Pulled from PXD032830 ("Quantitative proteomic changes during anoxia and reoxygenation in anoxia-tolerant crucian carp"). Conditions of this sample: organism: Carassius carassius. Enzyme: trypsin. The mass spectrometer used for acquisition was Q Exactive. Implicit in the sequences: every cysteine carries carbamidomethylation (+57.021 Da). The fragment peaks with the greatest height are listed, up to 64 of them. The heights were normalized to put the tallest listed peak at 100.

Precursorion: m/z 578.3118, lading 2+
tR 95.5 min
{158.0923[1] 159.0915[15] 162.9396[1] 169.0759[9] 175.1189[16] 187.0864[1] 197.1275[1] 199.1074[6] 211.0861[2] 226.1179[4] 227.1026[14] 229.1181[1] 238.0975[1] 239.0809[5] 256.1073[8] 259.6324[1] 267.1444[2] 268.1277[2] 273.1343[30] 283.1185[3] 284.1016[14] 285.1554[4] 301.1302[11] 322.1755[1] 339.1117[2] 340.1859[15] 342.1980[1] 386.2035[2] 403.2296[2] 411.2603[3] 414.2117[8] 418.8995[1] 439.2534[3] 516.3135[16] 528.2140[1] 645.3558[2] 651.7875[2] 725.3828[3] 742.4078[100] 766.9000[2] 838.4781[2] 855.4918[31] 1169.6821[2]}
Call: NWLPELVER [99%]
Modifications: none
Calculated mass: 1154.6084 Da
Precursor mass error: +0.6 ppm
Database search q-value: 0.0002
Precursor neutral mass: 1154.609 Da
Fragment annotation: 158.0923 (y1-NH3) | 159.0915 (Imm-W) | 175.1189 (y1) | 199.1074 (int. PE-CO) | 227.1026 (int. PE) | 229.1181 (int. VE) | 273.1343 (a2) | 283.1185 (b2-H2O) | 284.1016 (b2-NH3) | 301.1302 (b2) | 322.1755 (int. LPE-H2O) | 340.1859 (int. LPE) | 386.2035 (y3-NH3) | 403.2296 (y3) | 414.2117 (b3) | 439.2534 (int. PELV) | 516.3135 (y4) | 645.3558 (y5) | 725.3828 (y6-NH3) | 742.4078 (y6) | 855.4918 (y7)